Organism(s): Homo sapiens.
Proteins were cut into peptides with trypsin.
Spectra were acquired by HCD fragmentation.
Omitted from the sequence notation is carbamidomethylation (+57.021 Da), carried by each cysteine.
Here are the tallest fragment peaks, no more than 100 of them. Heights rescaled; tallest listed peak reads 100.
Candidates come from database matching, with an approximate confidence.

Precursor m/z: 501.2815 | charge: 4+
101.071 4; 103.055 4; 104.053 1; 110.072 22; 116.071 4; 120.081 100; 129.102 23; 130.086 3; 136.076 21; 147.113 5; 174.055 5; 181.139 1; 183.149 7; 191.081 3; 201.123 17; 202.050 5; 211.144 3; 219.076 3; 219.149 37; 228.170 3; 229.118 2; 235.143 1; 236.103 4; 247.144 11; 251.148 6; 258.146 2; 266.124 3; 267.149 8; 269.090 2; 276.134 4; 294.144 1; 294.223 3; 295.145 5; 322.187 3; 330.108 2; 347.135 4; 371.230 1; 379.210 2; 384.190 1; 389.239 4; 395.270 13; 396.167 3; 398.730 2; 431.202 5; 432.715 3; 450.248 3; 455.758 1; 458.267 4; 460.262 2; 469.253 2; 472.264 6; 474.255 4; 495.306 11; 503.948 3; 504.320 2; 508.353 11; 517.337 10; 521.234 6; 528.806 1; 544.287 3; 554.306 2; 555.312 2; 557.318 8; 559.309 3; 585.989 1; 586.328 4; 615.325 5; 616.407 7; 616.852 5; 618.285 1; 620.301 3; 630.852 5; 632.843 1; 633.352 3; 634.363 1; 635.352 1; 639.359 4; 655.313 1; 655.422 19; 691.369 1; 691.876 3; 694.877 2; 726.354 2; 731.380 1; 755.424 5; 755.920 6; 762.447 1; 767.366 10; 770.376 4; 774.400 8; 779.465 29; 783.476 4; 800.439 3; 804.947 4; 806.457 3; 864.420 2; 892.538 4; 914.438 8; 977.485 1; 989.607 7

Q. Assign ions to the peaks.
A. 120.081 imm F, 219.149 a2, 779.465 y6, 129.102 y1-H2O, 136.076 imm Y, 495.306 y8(2+), 247.144 b2, 517.337 y4, 267.149 internal FF-CO, 989.607 y8, 183.149 internal PI-CO, 616.407 y5, 755.920 y12(2+) isotope, 521.234 internal KYND, 295.145 internal FF, 755.424 y12(2+), 147.113 y1, 389.239 y3, 892.538 y7, 804.947 y13(2+), 211.144 internal PI, 130.086 y1-NH3, 228.170 internal VK, 503.948 y12(3+), 504.320 internal IYVK, 258.146 y2-H2O, 371.230 y3-H2O, 585.989 y14(3+), 691.369 y11(2+), 762.447 y6-NH3

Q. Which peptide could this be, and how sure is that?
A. VFFVKYNDPIYVKLEK
How sure: confident
Also possible: none in contention

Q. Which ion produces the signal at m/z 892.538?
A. The ion y7 gives the peak at m/z 892.538; it corresponds to the last 7 residues (IYVKLEK), charge 1+.

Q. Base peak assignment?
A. Ion imm F is the peak at m/z 120.081: the immonium ion of phenylalanine.

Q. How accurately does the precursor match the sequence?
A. Calc. m/z 501.2817, error -0.3 ppm.